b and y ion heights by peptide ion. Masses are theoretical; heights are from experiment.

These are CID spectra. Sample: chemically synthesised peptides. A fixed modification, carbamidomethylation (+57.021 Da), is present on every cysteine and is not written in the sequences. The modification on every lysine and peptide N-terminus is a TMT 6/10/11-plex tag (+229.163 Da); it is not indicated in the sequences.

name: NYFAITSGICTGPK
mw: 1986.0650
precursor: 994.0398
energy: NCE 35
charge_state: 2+
Mz: [344.213, 376.276, 473.328, 507.276, 530.350, 631.398, 654.345, 667.371, 725.382, 791.428, 822.437, 838.466, 904.512, 939.514, 961.534, 1026.546, 1048.566, 1083.567, 1149.614, 1196.651, 1262.698, 1333.735, 1356.682, 1457.730, 1480.803, 1514.751, 1611.804, 1643.866]
i: [100, 210, 140, 170, 120, 110, 280, 10, 530, 280, 20, 430, 100, 300, 1000, 60, 290, 110, 500, 140, 240, 180, 70, 40, 110, 50, 30, 80]
ann: ["b1", "y1", "y2", "b2", "y3", "y4", "b3", "y11^2", "b4", "y5", "y13^2", "b5", "y6", "b6", "y7", "b7", "y8", "b8", "y9", "b9", "y10", "y11", "b10", "b11", "y12", "b12", "b13", "y13"]

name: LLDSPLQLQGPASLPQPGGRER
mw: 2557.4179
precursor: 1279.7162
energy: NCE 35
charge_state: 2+
Mz: [571.365, 658.397, 671.358, 896.470, 951.021, 994.537, 996.593, 1109.677, 1192.660, 1237.735, 1264.676, 1294.757, 1321.697, 1549.879, 1662.963, 1888.074, 1988.067]
i: [70, 10, 10, 20, 30, 1000, 30, 20, 40, 50, 10, 10, 10, 10, 20, 20, 30]
ann: ["b3", "b4", "y6", "y8", "y18^2", "y19^2", "b7", "b8", "b21^2", "b9", "y12", "b10", "y13", "b13", "b14", "b16", "y19"]

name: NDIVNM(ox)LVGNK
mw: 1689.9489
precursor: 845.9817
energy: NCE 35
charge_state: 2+
Mz: [376.276, 459.240, 547.340, 572.324, 646.409, 671.393, 785.435, 1020.571, 1119.639, 1144.623, 1232.723]
i: [400, 1000, 1000, 400, 400, 400, 200, 200, 200, 400, 400]
ann: ["y1", "b2", "y3", "b3", "y4", "b4", "b5", "y7", "y8", "b8", "y9"]

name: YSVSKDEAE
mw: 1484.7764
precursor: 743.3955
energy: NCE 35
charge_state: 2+
Mz: [393.234, 480.266, 503.766, 512.316, 547.282, 569.829, 579.334, 634.350, 666.366, 669.869, 820.425, 907.457, 1006.525, 1093.557]
i: [80, 70, 10, 80, 20, 1000, 70, 630, 60, 330, 40, 120, 50, 160]
ann: ["b1", "b2", "y7^2", "b5^2", "y8^2", "b6^2", "b3", "b7^2", "b4", "b8^2", "y5", "y6", "y7", "y8"]

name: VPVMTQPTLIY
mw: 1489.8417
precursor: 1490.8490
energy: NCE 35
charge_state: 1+
Mz: [525.360, 606.350, 656.400, 757.448, 835.456, 885.507, 982.559, 1065.565, 1083.607, 1162.618, 1196.691, 1309.775]
i: [30, 30, 80, 100, 10, 530, 30, 10, 100, 160, 420, 1000]
ann: ["b3", "y5", "b4", "b5", "y7", "b6", "b7", "y9", "b8", "y10", "b9", "b10"]

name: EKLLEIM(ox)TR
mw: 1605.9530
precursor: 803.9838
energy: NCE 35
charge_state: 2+
Mz: [276.167, 359.213, 471.823, 536.286, 592.886, 624.881, 665.329, 666.404, 716.471, 778.413, 829.555, 891.497, 942.639, 1071.681, 1184.766, 1248.755, 1331.801, 1432.849]
i: [56, 167, 556, 694, 667, 389, 83, 222, 250, 56, 139, 83, 167, 1000, 278, 56, 28, 111]
ann: ["y2", "b1", "b4^2", "y4", "b6^2", "y8^2", "y5", "b7^2", "b2", "y6", "b3", "y7", "b4", "b5", "b6", "y8", "b7", "b8"]

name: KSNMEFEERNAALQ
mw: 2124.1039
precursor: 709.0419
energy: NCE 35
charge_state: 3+
Mz: [260.160, 294.218, 337.734, 394.755, 460.275, 524.797, 587.428, 598.331, 603.791, 662.852, 669.311, 672.379, 674.460, 726.333, 727.374, 788.503, 801.421, 805.424, 862.446, 897.964, 919.544, 930.464, 933.483, 990.025, 1048.586, 1077.532, 1195.655, 1206.575, 1324.697, 1337.615, 1538.690]
i: [38, 25, 25, 138, 62, 313, 75, 138, 13, 588, 13, 150, 38, 25, 150, 38, 225, 50, 88, 163, 200, 75, 1000, 900, 25, 150, 13, 50, 25, 25, 13]
ann: ["y2", "b1^2", "b2^2", "b3^2", "b4^2", "b5^2", "b1", "b6^2", "y10^2", "b7^2", "y11^2", "y6", "b2", "y12^2", "b8^2", "b3", "y7", "b9^2", "b10^2", "b11^2", "b4", "y8", "b12^2", "b13^2", "b5", "y9", "b6", "y10", "b7", "y11", "y13"]

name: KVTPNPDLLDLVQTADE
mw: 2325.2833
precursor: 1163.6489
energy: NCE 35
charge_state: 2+
Mz: [563.231, 587.428, 662.299, 686.497, 718.948, 775.383, 776.461, 787.544, 833.003, 882.537, 946.567, 997.090, 998.640, 1032.609, 1090.122, 1116.578, 1210.720, 1323.804, 1328.658, 1436.888, 1539.754, 1551.915, 1640.801, 1664.999, 1764.067, 1892.126]
i: [30, 70, 150, 80, 110, 40, 1000, 140, 660, 440, 340, 120, 200, 40, 440, 20, 180, 80, 40, 120, 40, 130, 20, 80, 150, 10]
ann: ["y5", "b1", "y6", "b2", "b9^2", "y7", "b10^2", "b3", "b11^2", "b12^2", "b13^2", "b14^2", "b5", "b15^2", "b16^2", "y10", "b7", "b8", "y12", "b9", "y14", "b10", "y15", "b11", "b12", "b13"]

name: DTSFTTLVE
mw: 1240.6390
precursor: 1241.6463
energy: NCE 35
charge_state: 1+
Mz: [446.245, 533.277, 680.345, 781.393, 882.441, 995.525, 1094.593]
i: [10, 40, 90, 130, 260, 670, 1000]
ann: ["b2", "b3", "b4", "b5", "b6", "b7", "b8"]

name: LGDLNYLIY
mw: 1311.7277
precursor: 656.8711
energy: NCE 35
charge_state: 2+
Mz: [295.165, 905.493, 1018.577, 1131.661]
i: [158, 211, 1000, 105]
ann: ["y2", "b6", "b7", "b8"]